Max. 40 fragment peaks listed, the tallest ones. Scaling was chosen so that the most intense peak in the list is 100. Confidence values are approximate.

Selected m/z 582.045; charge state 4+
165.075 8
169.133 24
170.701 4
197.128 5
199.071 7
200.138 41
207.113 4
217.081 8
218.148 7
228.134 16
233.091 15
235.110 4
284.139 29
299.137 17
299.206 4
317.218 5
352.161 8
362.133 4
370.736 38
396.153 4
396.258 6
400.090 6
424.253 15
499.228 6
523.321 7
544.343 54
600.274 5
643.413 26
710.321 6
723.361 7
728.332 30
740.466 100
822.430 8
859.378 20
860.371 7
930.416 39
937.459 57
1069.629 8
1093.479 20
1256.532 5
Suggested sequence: DVHFTQMAYYSEIPVGGLVAK, probability 99%
Chemical formula: C107H161N25O31S; Intensity explained: 75%; From protein: N-alpha-acetyltransferase NAT5 (NAT5, Q08689); Neutral mass: 2324.151 Da
Peak assignments: y2+ at 218.148, y3+ at 317.218, y6+ at 544.343, y7+ at 643.413, y8+ at 740.466, y8++ at 370.736, y11+ at 1069.629, b3+ at 352.161, b4+ at 499.228, b5+ at 600.274, b6+ at 728.332, b7+ at 859.378, b8+ at 930.416, b9+ at 1093.479, b10+ at 1256.532, y2-H2O+ at 200.138, y3-H2O+ at 299.206, b6-H2O+ at 710.321, internal PV-CO at 169.133, internal PV at 197.128, internal SE-H2O at 199.071, internal AY-CO at 207.113, internal SE at 217.081, internal GGL at 228.134, internal AY at 235.110, internal PVGGL at 424.253, internal PVGGLV at 523.321

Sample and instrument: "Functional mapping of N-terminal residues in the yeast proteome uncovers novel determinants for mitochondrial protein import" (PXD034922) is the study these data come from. Origin (species): Saccharomyces cerevisiae. Sample conditions: strain: BY4741; material: cells; genotype: ARD1-protein A tagged; treatment: bait Ard1p (NatA); extract: IgG affinity purification of translating ribosomes (sel-TRAP). The peptides come from proteins digested with trypsin. Spectra were recorded on Q Exactive using HCD fragmentation.